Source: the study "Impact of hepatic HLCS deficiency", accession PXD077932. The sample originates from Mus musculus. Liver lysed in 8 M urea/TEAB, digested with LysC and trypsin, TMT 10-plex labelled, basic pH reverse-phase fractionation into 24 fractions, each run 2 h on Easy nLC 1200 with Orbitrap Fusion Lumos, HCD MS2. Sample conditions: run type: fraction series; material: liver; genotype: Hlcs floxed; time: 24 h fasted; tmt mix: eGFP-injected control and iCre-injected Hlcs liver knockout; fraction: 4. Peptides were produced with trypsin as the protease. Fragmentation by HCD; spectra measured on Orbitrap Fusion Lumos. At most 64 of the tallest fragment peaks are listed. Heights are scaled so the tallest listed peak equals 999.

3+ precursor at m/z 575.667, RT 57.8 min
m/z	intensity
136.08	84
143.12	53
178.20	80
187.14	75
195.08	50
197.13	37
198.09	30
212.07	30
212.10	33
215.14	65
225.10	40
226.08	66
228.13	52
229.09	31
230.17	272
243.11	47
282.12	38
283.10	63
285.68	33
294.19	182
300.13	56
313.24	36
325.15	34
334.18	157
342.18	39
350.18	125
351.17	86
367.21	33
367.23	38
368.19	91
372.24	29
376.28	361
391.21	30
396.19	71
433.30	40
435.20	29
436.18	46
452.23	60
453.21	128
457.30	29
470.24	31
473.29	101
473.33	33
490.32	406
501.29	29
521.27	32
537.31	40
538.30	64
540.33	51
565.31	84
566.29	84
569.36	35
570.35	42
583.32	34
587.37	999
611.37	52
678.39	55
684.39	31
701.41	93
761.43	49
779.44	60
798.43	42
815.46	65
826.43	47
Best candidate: QNGIGILTLNNPNK(+229.16)
Match probability: 99%
Also possible: none close
Modifications: a TMT 6/10/11-plex tag on K14
Chemical formula: C72[13C]4H130N21[15N]O23
Theoretical neutral mass: 1723.9784 Da
Cleavages seen: 9 of 13
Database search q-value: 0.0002
Residues the ladder does not order: Q1-N2, I4-G5, L7-L9
Assignments:
136.08	84	?
143.12	53	?
178.20	80	?
187.14	75	int LT-CO
195.08	50	?
197.13	37	int LT-H2O
198.09	30	?
212.07	30	?
212.10	33	int NP
215.14	65	int LT
225.10	40	b2-H2O
226.08	66	b2-NH3
228.13	52	int LN
229.09	31	int NN
230.17	272	intact tag
243.11	47	b2
282.12	38	b3-H2O
283.10	63	b3-NH3
285.68	33	y3-NH3++
294.19	182	y3++
300.13	56	b3
313.24	36	?
325.15	34	?
334.18	157	?
342.18	39	int LNN
350.18	125	?
351.17	86	?
367.21	33	?
367.23	38	?
368.19	91	?
372.24	29	?
376.28	361	y1
391.21	30	?
396.19	71	b4-NH3
433.30	40	?
435.20	29	?
436.18	46	?
452.23	60	b5-H2O
453.21	128	b5-NH3
457.30	29	?
470.24	31	b5
473.29	101	y2-NH3
473.33	33	?
490.32	406	y2
501.29	29	?
521.27	32	?
537.31	40	?
538.30	64	?
540.33	51	?
565.31	84	b6-H2O
566.29	84	b6-NH3
569.36	35	y3-H2O
570.35	42	y3-NH3
583.32	34	b6
587.37	999	y3
611.37	52	?
678.39	55	b7-H2O
684.39	31	y4-NH3
701.41	93	y4
761.43	49	?
779.44	60	b8-H2O
798.43	42	y5-NH3
815.46	65	y5
826.43	47	?